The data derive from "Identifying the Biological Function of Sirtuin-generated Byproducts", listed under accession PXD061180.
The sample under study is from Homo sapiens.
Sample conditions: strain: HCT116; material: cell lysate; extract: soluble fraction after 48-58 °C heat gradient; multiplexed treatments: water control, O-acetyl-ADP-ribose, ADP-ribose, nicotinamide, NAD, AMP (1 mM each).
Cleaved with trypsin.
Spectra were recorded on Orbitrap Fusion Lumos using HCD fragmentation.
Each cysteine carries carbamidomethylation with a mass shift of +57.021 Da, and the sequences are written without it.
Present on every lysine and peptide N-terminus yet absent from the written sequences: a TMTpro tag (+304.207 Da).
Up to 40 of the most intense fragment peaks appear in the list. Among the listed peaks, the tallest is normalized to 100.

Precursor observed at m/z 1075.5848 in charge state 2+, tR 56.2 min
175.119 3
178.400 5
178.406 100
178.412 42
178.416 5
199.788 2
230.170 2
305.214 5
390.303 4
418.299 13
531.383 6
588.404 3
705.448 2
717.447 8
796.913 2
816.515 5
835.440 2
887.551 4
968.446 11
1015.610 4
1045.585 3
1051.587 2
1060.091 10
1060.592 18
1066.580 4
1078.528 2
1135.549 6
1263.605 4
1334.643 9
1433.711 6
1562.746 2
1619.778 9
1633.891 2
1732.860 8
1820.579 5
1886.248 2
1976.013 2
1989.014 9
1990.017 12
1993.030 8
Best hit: LLGEVAQGNENYAGIAAR, near certain, 99%
Modifications: only the fixed ones
Elemental formula: C87[13C]7H153N25[15N]2O30
Theoretical neutral mass: 2149.1452 Da
Share of listed intensity explained: 30%
Backbone bonds with an ion: 10 of 17
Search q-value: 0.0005
From protein: Talin-1 (TLN1, Q9Y490)
Protein's organism: Homo sapiens
Fragment matches:
175.119: y1
835.440: y8
1078.528: y10
1135.549: y11
1263.605: y12
1334.643: y13
1433.711: y14
1562.746: y15
1619.778: y16
1732.860: y17
418.299: b1
531.383: b2
588.404: b3
717.447: b4
816.515: b5
887.551: b6
1015.610: b7
390.303: a1
1066.580: prec-H2O²⁺
305.214: intact tag